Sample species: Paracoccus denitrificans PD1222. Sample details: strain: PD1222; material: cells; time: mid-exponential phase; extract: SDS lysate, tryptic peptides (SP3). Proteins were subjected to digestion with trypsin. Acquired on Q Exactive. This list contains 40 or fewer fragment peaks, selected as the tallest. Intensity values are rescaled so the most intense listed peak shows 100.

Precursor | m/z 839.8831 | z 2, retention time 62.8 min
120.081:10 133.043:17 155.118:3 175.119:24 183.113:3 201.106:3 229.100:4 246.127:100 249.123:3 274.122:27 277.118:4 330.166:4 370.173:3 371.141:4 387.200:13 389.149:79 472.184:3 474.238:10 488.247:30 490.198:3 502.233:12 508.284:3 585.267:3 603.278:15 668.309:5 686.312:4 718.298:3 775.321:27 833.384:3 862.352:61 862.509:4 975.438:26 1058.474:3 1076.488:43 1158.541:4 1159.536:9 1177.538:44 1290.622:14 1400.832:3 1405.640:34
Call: C(cam)IDLTTLSGDDTPDR [very strong, 99%]
Precursor mass error: +0.0 ppm; Explained intensity: 90%; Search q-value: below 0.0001; Order not shown by the fragments: C1-I2, P13-D14
Peaks accounted for: 133.043 a1, 175.119 y1, 246.127 a2, 274.122 b2, 330.166 internal-DLT, 370.173 y3-NH3, 371.141 b3-H2O, 387.200 y3, 389.149 b3, 474.238 a4, 488.247 y4, 502.233 b4, 585.267 b5-H2O, 603.278 b5, 686.312 b6-H2O, 718.298 y6, 775.321 y7, 862.352 y8, 975.438 y9, 1058.474 b10-H2O, 1076.488 b10, 1177.538 y11, 1290.622 y12, 1405.640 y13